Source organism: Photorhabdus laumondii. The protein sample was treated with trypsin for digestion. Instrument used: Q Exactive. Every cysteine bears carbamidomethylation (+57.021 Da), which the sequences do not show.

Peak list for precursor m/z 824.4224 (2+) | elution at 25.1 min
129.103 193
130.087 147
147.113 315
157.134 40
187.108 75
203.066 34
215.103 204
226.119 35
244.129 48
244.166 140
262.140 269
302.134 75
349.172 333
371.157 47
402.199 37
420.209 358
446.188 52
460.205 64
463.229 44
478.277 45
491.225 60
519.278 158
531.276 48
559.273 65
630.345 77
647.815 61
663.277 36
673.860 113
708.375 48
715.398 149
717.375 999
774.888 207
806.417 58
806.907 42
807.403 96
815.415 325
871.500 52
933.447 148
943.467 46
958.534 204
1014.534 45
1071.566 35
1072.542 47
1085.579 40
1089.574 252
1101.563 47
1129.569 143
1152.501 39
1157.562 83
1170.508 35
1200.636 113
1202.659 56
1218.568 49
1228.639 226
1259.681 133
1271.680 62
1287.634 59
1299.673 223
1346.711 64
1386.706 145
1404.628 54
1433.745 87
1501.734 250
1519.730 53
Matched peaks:
147.11  y1 +K
262.14  y2 +D
349.17  y3 +S
420.21  y4 +A
519.28  y5 +V
715.40  y7 +PV
871.50  y8 +R
958.53  y9 +S
1089.57  y10 +M
1202.66  y11 +L
1259.68  y12 +G
630.35  y12^2+
1346.71  y13 +S
673.86  y13^2+
1433.75  y14 +S
717.38  y14^2+
774.89  y15^2+ +D
215.10  b2 +VD
302.13  b3 +S
446.19  b5 +SG
559.27  b6 +L
933.45  b9 +MSR
1129.57  b11 +PV
1228.64  b12 +V
1299.67  b13 +A
1386.71  b14 +S
1501.73  b15 +D
129.10  y1-H2O
130.09  y1-NH3
244.13  y2-H2O
402.20  y4-H2O
1071.57  y10-H2O
1072.54  y10-NH3
708.38  y14-H2O^2+
371.16  b4-H2O
187.11  a2
531.28  a6
1101.56  a11
1200.64  a12
1271.68  a13
815.42  precursor-H2O^2+
203.07  internal DS
ID: VDSSGLMSRPVVASDK
Confidence: 99%
Other contenders: -
Calculated monoisotopic mass: 1646.8298 Da | Intensity explained: 84% | Taxon: Photorhabdus laumondii | Precursor neutral mass: 1646.830 Da | Order taken from the database: P10-V11